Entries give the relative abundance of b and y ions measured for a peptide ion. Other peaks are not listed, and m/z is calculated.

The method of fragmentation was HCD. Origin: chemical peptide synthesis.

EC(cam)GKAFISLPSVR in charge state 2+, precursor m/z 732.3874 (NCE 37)
mass_to_charge:175.119 | ab:26 | ion:y1
mass_to_charge:274.187 | ab:2 | ion:y2
mass_to_charge:290.081 | ab:11 | ion:b2
mass_to_charge:347.102 | ab:4 | ion:b3
mass_to_charge:361.219 | ab:2 | ion:y3
mass_to_charge:458.272 | ab:39 | ion:y4
mass_to_charge:475.197 | ab:1 | ion:b4
mass_to_charge:546.234 | ab:12 | ion:b5
mass_to_charge:571.356 | ab:16 | ion:y5
mass_to_charge:658.388 | ab:65 | ion:y6
mass_to_charge:667.866 | ab:2 | ion:y12 2+
mass_to_charge:693.302 | ab:4 | ion:b6
mass_to_charge:771.472 | ab:51 | ion:y7
mass_to_charge:918.541 | ab:85 | ion:y8
mass_to_charge:989.578 | ab:100 | ion:y9
mass_to_charge:1117.673 | ab:5 | ion:y10
mass_to_charge:1174.694 | ab:25 | ion:y11

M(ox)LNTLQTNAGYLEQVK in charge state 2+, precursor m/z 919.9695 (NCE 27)
mass_to_charge:147.113 | ab:13 | ion:y1
mass_to_charge:246.181 | ab:17 | ion:y2
mass_to_charge:261.127 | ab:67 | ion:b2
mass_to_charge:374.240 | ab:20 | ion:y3
mass_to_charge:375.170 | ab:42 | ion:b3
mass_to_charge:476.217 | ab:51 | ion:b4
mass_to_charge:589.301 | ab:25 | ion:b5
mass_to_charge:717.360 | ab:13 | ion:b6
mass_to_charge:779.430 | ab:16 | ion:y6
mass_to_charge:818.408 | ab:6 | ion:b7
mass_to_charge:836.451 | ab:52 | ion:y7
mass_to_charge:907.488 | ab:36 | ion:y8
mass_to_charge:1003.488 | ab:9 | ion:b9
mass_to_charge:1021.531 | ab:52 | ion:y9
mass_to_charge:1122.579 | ab:100 | ion:y10
mass_to_charge:1223.573 | ab:4 | ion:b11
mass_to_charge:1250.638 | ab:96 | ion:y11
mass_to_charge:1336.657 | ab:14 | ion:b12
mass_to_charge:1363.722 | ab:36 | ion:y12
mass_to_charge:1464.769 | ab:33 | ion:y13
mass_to_charge:1578.812 | ab:25 | ion:y14

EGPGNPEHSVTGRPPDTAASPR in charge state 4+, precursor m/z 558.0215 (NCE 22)
mass_to_charge:516.934 | ab:3 | ion:y15 3+
mass_to_charge:559.948 | ab:1 | ion:y16 3+
mass_to_charge:562.794 | ab:3 | ion:y11 2+
mass_to_charge:592.299 | ab:100 | ion:y17 3+
mass_to_charge:613.318 | ab:17 | ion:y12 2+
mass_to_charge:630.314 | ab:7 | ion:y18 3+
mass_to_charge:649.321 | ab:4 | ion:y19 3+
mass_to_charge:653.305 | ab:2 | ion:b20 3+
mass_to_charge:681.672 | ab:7 | ion:y20 3+
mass_to_charge:700.679 | ab:1 | ion:y21 3+
mass_to_charge:706.368 | ab:2 | ion:y14 2+

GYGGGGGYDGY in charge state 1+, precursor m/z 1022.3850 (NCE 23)
mass_to_charge:239.103 | ab:2 | ion:y2
mass_to_charge:335.135 | ab:2 | ion:b4
mass_to_charge:354.130 | ab:7 | ion:y3
mass_to_charge:392.156 | ab:8 | ion:b5
mass_to_charge:449.178 | ab:16 | ion:b6
mass_to_charge:506.199 | ab:12 | ion:b7
mass_to_charge:517.193 | ab:7 | ion:y4
mass_to_charge:574.214 | ab:12 | ion:y5
mass_to_charge:631.236 | ab:20 | ion:y6
mass_to_charge:669.263 | ab:39 | ion:b8
mass_to_charge:688.257 | ab:23 | ion:y7
mass_to_charge:745.279 | ab:32 | ion:y8
mass_to_charge:784.290 | ab:98 | ion:b9
mass_to_charge:802.300 | ab:100 | ion:y9
mass_to_charge:841.311 | ab:26 | ion:b10
mass_to_charge:965.364 | ab:7 | ion:y10

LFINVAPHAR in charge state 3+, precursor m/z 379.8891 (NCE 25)
mass_to_charge:175.119 | ab:3 | ion:y1
mass_to_charge:192.111 | ab:3 | ion:y3 2+
mass_to_charge:240.638 | ab:16 | ion:y4 2+
mass_to_charge:246.156 | ab:4 | ion:y2
mass_to_charge:261.160 | ab:36 | ion:b2
mass_to_charge:276.156 | ab:8 | ion:y5 2+
mass_to_charge:325.690 | ab:6 | ion:y6 2+
mass_to_charge:382.712 | ab:23 | ion:y7 2+
mass_to_charge:383.215 | ab:12 | ion:y3
mass_to_charge:439.254 | ab:34 | ion:y8 2+
mass_to_charge:480.268 | ab:100 | ion:y4
mass_to_charge:488.287 | ab:4 | ion:b4
mass_to_charge:512.788 | ab:10 | ion:y9 2+
mass_to_charge:551.305 | ab:70 | ion:y5
mass_to_charge:587.355 | ab:3 | ion:b5
mass_to_charge:650.373 | ab:40 | ion:y6
mass_to_charge:764.416 | ab:49 | ion:y7

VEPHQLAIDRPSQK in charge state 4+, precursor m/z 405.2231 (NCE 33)
mass_to_charge:138.089 | ab:3 | ion:y2 2+
mass_to_charge:147.113 | ab:50 | ion:y1
mass_to_charge:229.118 | ab:48 | ion:b2
mass_to_charge:232.119 | ab:2 | ion:b4 2+
mass_to_charge:275.171 | ab:3 | ion:y2
mass_to_charge:308.182 | ab:19 | ion:y5 2+
mass_to_charge:362.203 | ab:6 | ion:y3
mass_to_charge:365.696 | ab:6 | ion:y6 2+
mass_to_charge:422.238 | ab:15 | ion:y7 2+
mass_to_charge:431.574 | ab:100 | ion:y11 3+
mass_to_charge:457.756 | ab:24 | ion:y8 2+
mass_to_charge:459.256 | ab:18 | ion:y4
mass_to_charge:463.230 | ab:3 | ion:b4
mass_to_charge:463.925 | ab:31 | ion:y12 3+
mass_to_charge:514.298 | ab:25 | ion:y9 2+
mass_to_charge:578.328 | ab:22 | ion:y10 2+
mass_to_charge:580.315 | ab:9 | ion:b10 2+
mass_to_charge:615.357 | ab:18 | ion:y5
mass_to_charge:646.857 | ab:32 | ion:y11 2+
mass_to_charge:730.384 | ab:35 | ion:y6
mass_to_charge:843.468 | ab:26 | ion:y7
mass_to_charge:914.505 | ab:44 | ion:y8
mass_to_charge:1027.589 | ab:26 | ion:y9
mass_to_charge:1155.648 | ab:6 | ion:y10

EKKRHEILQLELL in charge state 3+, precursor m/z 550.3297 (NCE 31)
mass_to_charge:132.102 | ab:26 | ion:y1
mass_to_charge:245.186 | ab:19 | ion:y2
mass_to_charge:461.267 | ab:2 | ion:b7 2+
mass_to_charge:517.809 | ab:7 | ion:b8 2+
mass_to_charge:581.838 | ab:35 | ion:b9 2+
mass_to_charge:638.380 | ab:41 | ion:b10 2+
mass_to_charge:702.902 | ab:100 | ion:b11 2+
mass_to_charge:759.444 | ab:25 | ion:b12 2+
mass_to_charge:808.442 | ab:1 | ion:b6
mass_to_charge:921.526 | ab:2 | ion:b7
mass_to_charge:1034.611 | ab:3 | ion:b8
mass_to_charge:1162.669 | ab:1 | ion:b9

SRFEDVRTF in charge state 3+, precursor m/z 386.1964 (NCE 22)
mass_to_charge:166.086 | ab:21 | ion:y1
mass_to_charge:244.140 | ab:40 | ion:b2
mass_to_charge:260.629 | ab:17 | ion:b4 2+
mass_to_charge:261.655 | ab:6 | ion:y4 2+
mass_to_charge:267.134 | ab:10 | ion:y2
mass_to_charge:318.143 | ab:11 | ion:b5 2+
mass_to_charge:319.169 | ab:5 | ion:y5 2+
mass_to_charge:391.209 | ab:37 | ion:b3
mass_to_charge:423.235 | ab:100 | ion:y3
mass_to_charge:445.728 | ab:17 | ion:b7 2+
mass_to_charge:457.224 | ab:3 | ion:y7 2+
mass_to_charge:496.251 | ab:19 | ion:b8 2+
mass_to_charge:520.251 | ab:32 | ion:b4
mass_to_charge:522.303 | ab:61 | ion:y4
mass_to_charge:535.275 | ab:5 | ion:y8 2+
mass_to_charge:635.278 | ab:65 | ion:b5
mass_to_charge:637.330 | ab:76 | ion:y5
mass_to_charge:766.373 | ab:4 | ion:y6